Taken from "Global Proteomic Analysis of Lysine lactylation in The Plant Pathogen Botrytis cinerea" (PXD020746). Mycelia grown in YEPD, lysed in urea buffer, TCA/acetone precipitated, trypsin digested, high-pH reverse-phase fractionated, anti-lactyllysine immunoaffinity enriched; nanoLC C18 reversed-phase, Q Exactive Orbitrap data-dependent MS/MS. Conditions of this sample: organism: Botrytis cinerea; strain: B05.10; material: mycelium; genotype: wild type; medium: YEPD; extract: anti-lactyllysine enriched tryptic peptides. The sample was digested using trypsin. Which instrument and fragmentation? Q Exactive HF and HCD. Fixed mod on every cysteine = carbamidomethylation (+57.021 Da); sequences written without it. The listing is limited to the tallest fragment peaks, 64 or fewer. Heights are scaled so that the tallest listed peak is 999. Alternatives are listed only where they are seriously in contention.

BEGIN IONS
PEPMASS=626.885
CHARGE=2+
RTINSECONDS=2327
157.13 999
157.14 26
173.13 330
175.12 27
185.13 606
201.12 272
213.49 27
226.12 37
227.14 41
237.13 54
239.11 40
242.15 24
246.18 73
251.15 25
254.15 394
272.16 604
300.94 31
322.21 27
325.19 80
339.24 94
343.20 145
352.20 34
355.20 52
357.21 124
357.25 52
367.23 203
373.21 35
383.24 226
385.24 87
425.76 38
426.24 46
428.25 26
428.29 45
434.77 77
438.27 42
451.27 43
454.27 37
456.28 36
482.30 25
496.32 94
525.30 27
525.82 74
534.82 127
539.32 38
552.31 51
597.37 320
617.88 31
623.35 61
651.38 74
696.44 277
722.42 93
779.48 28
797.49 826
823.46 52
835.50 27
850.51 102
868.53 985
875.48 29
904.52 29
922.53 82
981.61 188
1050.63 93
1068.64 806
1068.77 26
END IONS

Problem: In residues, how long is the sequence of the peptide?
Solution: A total of 12 residues.

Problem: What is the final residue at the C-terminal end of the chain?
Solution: Lysine (K)

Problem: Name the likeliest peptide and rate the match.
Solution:
  AISLATVTLHVK	0.99

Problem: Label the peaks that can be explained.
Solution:
| m/z | ion |
|---|---|
| 246.18 | y2 |
| 383.24 | y3 |
| 496.32 | y4 |
| 597.37 | y5 |
| 696.44 | y6 |
| 797.49 | y7 |
| 868.53 | y8 |
| 434.77 | y8^2 |
| 981.61 | y9 |
| 1068.64 | y10 |
| 534.82 | y10^2 |
| 185.13 | b2 |
| 272.16 | b3 |
| 385.24 | b4 |
| 456.28 | b5 |
| 779.48 | y7-H2O |
| 850.51 | y8-H2O |
| 425.76 | y8-H2O^2 |
| 482.30 | y9-H2O^2 |
| 1050.63 | y10-H2O |
| 525.82 | y10-H2O^2 |
| 254.15 | b3-H2O |
| 367.23 | b4-H2O |
| 438.27 | b5-H2O |
| 539.32 | b6-H2O |
| 157.13 | a2 |
| 357.25 | a4 |
| 428.29 | a5 |
| 617.88 | precursor-H2O^2 |
| 173.13 | internal IS-CO |
| 201.12 | internal IS |
| 237.13 | internal HV |
| 251.15 | internal LH |
| 352.20 | internal TLH |
| 373.21 | internal SLAT |
| 451.27 | internal VTLH |

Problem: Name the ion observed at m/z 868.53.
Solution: The peak at m/z 868.53 is assigned to y8, which represents the last 8 residues (ATVTLHVK), charge 1+.

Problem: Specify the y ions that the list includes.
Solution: y2, y3, y4, y5, y6, y7, y8, y9 and y10.